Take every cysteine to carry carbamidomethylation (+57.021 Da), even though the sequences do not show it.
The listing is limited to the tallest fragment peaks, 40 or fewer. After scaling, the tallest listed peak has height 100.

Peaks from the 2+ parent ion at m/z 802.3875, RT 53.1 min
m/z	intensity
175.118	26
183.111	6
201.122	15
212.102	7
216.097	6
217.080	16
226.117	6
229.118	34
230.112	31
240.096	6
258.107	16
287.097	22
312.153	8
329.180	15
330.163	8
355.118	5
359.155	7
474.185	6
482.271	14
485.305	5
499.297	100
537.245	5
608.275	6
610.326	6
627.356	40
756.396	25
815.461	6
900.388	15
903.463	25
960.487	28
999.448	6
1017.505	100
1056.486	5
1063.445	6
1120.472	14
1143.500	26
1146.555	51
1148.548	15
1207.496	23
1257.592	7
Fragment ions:
| m/z | ion |
|---|---|
| 175.118 | y1 +R |
| 499.297 | y4 +PQV |
| 627.356 | y5 +Q |
| 756.396 | y6 +E |
| 903.463 | y7 +F |
| 960.487 | y8 +G |
| 1017.505 | y9 +G |
| 1146.555 | y10 +E |
| 229.118 | b2 +ID |
| 330.163 | b3 +T |
| 482.271 | y4-NH3 |
| 610.326 | y5-NH3 |
| 1257.592 | y11-NH3 |
| 312.153 | b3-H2O |
| 201.122 | a2 |
| 212.102 | internal TQ-H2O |
| 217.080 | internal DT |
| 226.117 | internal QP |
| 230.112 | internal TQ |
| 240.096 | internal QE-H2O |
| 258.107 | internal QE |
| 359.155 | internal TQE |
Best match: IDTQEGGFEQPQVR (99%)
Chemical formula: C68H106N20O25; Theoretical neutral mass: 1602.7638 Da; Error: -2.1 ppm; Matched intensity: 75%; Cleavages seen: 10 of 13; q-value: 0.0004; Measured neutral mass: 1602.760 Da; Order taken from the database: I1-D2, P11-V13

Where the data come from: The proteins had been digested by trypsin. Instrument = Q Exactive.